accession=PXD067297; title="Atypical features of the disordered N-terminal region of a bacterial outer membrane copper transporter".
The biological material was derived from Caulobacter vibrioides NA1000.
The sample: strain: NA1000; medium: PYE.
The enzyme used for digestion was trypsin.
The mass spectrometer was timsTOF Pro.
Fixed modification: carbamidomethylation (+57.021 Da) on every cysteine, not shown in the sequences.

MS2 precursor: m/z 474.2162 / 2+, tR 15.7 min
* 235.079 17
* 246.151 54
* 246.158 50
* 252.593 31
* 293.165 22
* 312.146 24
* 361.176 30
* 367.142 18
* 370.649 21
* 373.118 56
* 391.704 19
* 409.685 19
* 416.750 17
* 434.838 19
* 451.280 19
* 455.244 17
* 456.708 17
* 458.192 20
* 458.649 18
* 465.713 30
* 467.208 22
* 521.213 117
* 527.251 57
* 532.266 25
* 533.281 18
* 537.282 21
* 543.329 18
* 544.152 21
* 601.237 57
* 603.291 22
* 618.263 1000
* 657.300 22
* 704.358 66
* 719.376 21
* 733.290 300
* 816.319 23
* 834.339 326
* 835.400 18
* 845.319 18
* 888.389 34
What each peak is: 246.158 y2, 252.593 y4-NH3^2, 361.176 y3, 373.118 internal DPC, 521.213 y4, 601.237 y5-NH3, 618.263 y5, 733.290 y6, 816.319 y7-H2O, 834.339 y7
Sequence: ITDPCDAR
Probability correct: 0.99
PTMs: only the fixed ones
Chemical formula: C37H62N12O15S
Precursor mass error: +0.0 ppm
Matched intensity: 73%
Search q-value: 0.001
From protein: TonB-dependent outer membrane receptor ChvT (chvT, A0A0H3CCA6)
Protein's organism: Caulobacter vibrioides
Observed mass: 946.418 Da
Order taken from the database: A7-R8